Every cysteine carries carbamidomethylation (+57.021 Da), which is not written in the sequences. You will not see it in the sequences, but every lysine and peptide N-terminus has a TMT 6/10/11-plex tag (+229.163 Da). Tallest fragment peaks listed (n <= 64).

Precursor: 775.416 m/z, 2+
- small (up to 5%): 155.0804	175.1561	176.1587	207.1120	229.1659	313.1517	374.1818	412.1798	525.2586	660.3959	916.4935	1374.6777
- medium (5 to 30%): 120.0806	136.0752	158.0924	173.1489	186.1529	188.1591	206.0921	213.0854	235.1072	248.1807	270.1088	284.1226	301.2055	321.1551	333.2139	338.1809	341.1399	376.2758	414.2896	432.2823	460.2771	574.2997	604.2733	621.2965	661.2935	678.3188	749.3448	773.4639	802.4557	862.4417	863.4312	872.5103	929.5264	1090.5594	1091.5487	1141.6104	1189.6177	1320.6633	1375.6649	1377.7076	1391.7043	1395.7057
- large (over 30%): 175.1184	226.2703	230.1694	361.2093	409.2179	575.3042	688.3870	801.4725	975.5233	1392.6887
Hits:
1. MVDILAGPDAYR	99%
Matched intensity: 69%
Backbone bonds with an ion: 10 of 11
Protein match: Mitochondrial tRNA methylthiotransferase CDK5RAP1 (CDK5RAP1, Q96SZ6)
Position in protein: 198-209
Observed mass: 1548.817 Da
Assignments: 230.1694 is intact tag, 575.3042 is b3, 409.2179 is y3, 975.5233 is y9, 175.1184 is y1, 688.3870 is b4, 361.2093 is b1, 801.4725 is b5, 872.5103 is b6, 333.2139 is a1, 136.0752 is immonium Y, 1189.6177 is y11, 862.4417 is y8, 270.1088 is internal GPD, 929.5264 is b7, 213.0854 is internal PD, 460.2771 is b2, 158.0924 is y1-NH3, 661.2935 is y6-NH3, 678.3188 is y6, 321.1551 is y2-NH3, 235.1072 is internal AY, 1141.6104 is b9, 432.2823 is a2, 284.1226 is internal PDA, 338.1809 is y2, 621.2965 is y5, 604.2733 is y5-NH3, 207.1120 is internal AY-CO, 155.0804 is internal GP, 660.3959 is a4

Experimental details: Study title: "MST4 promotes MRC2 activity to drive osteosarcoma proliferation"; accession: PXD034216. This one is from Homo sapiens. Recorded for this sample: strain: SaOS-2; material: osteosarcoma cells; tmt mix: MST4 overexpression and empty vector control, three replicates each. Enzymatic digestion was performed using trypsin. Fragmentation was carried out by HCD, with Orbitrap Fusion as the instrument.